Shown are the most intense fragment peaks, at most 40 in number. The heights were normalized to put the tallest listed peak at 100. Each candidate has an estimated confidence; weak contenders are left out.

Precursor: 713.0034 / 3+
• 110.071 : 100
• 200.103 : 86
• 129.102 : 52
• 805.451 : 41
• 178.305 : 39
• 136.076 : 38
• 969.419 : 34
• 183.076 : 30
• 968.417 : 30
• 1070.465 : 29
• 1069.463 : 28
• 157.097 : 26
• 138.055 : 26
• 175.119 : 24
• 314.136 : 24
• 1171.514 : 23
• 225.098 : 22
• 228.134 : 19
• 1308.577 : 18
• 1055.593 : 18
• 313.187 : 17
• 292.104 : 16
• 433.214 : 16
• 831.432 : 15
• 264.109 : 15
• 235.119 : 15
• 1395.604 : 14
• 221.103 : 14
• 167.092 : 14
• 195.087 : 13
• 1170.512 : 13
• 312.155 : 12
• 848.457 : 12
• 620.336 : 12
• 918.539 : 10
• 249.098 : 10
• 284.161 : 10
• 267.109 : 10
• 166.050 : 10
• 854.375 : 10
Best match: AQLVGHHSHTTGGGGGSYGGGSR (fairly high, 90%)
Elemental formula: C87H133N33O31 | Calculated monoisotopic mass: 2135.9845 Da | Bond coverage: 8 of 22 | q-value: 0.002
Marked peaks:
• 110.071 : 100 (Imm-H)
• 200.103 : 86 (b2)
• 129.102 : 52 (internal-VG-CO)
• 805.451 : 41 (?)
• 178.305 : 39 (?)
• 136.076 : 38 (Imm-Y)
• 969.419 : 34 (y12 M+1)
• 183.076 : 30 (b2-NH3)
• 968.417 : 30 (y12)
• 1070.465 : 29 (y13 M+1)
• 1069.463 : 28 (y13)
• 157.097 : 26 (internal-VG)
• 138.055 : 26 (?)
• 175.119 : 24 (y1)
• 314.136 : 24 (?)
• 1171.514 : 23 (?)
• 225.098 : 22 (internal-HS)
• 228.134 : 19 (?)
• 1308.577 : 18 (?)
• 1055.593 : 18 (?)
• 313.187 : 17 (b3)
• 292.104 : 16 (?)
• 433.214 : 16 (y5)
• 831.432 : 15 (?)
• 264.109 : 15 (?)
• 235.119 : 15 (?)
• 1395.604 : 14 (?)
• 221.103 : 14 (?)
• 167.092 : 14 (internal-GH-CO)
• 195.087 : 13 (internal-GH)
• 1170.512 : 13 (y14)
• 312.155 : 12 (?)
• 848.457 : 12 (?)
• 620.336 : 12 (?)
• 918.539 : 10 (?)
• 249.098 : 10 (?)
• 284.161 : 10 (?)
• 267.109 : 10 (?)
• 166.050 : 10 (?)
• 854.375 : 10 (y10)

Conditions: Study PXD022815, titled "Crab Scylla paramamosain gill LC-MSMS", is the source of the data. Species of origin: Scylla paramamosain. Digestion of the proteins employed trypsin. These are HCD spectra acquired on Orbitrap Fusion Lumos.